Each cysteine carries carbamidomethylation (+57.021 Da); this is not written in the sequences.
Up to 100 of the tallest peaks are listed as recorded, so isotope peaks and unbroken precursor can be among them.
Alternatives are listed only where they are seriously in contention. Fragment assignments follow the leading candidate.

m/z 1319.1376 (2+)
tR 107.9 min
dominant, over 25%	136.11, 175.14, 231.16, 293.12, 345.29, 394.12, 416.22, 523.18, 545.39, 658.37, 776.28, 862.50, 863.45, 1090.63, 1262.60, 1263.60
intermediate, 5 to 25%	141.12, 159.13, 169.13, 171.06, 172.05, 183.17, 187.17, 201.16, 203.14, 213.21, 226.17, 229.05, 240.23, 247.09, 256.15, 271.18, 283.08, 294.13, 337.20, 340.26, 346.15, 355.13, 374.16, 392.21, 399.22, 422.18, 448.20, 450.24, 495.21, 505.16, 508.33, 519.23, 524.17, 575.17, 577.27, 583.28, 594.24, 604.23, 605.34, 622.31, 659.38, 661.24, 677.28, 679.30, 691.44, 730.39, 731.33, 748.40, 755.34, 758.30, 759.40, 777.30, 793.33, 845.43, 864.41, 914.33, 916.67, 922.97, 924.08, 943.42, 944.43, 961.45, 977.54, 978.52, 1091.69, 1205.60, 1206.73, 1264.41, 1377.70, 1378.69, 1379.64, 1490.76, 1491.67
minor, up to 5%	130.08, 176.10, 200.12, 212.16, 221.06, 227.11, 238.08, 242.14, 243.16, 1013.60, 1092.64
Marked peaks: imm. Y at 136.11; y1 at 175.14; a2 at 203.14; b2-H2O at 213.21; b2 at 231.16; y2-NH3 at 271.18; y3 at 345.29; b3 at 394.12; y4-NH3 at 399.22; y4 at 416.22; a4 at 495.21; b4-H2O at 505.16; b4 at 523.18; b4 13C at 524.17; y5 at 545.39; a5 at 594.24; b5-H2O at 604.23; b5-H2O 13C at 605.34; b5 at 622.31; y6 at 658.37; y6 13C at 659.38; b6-H2O at 661.24; b6 at 679.30; b7-NH3 at 776.28; b7-NH3 13C at 777.30; b7 at 793.33; y8-NH3 at 845.43; y8 at 862.50; y8 13C at 863.45; y18++ at 922.97; b9-H2O at 943.42; b9-NH3 at 944.43; b9 at 961.45; y9 at 977.54; y10 at 1090.63; y10 13C at 1091.69; y11 at 1205.60; y12 at 1262.60; y12 13C at 1263.60; y13 at 1377.70; y13 13C at 1378.69; y14 at 1490.76; y14 13C at 1491.67
Top hit: TEYEVGNPASVLDGDIDGFLEAGIR
Posterior probability: 99%
Lower-ranked matches: n/a
Mass error: +0.0 ppm
Intensity explained: 62%
Bonds covered: 19 of 24
Residues the ladder does not order: T1-E2, P8-A9, S10-V11, G18-F19, G23-I24

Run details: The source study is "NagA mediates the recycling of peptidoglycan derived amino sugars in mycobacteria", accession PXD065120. Sample from Mycolicibacterium smegmatis. The protease here was trypsin. The data come from Orbitrap Fusion. Expect fragment mass errors of up to 0.5 m/z.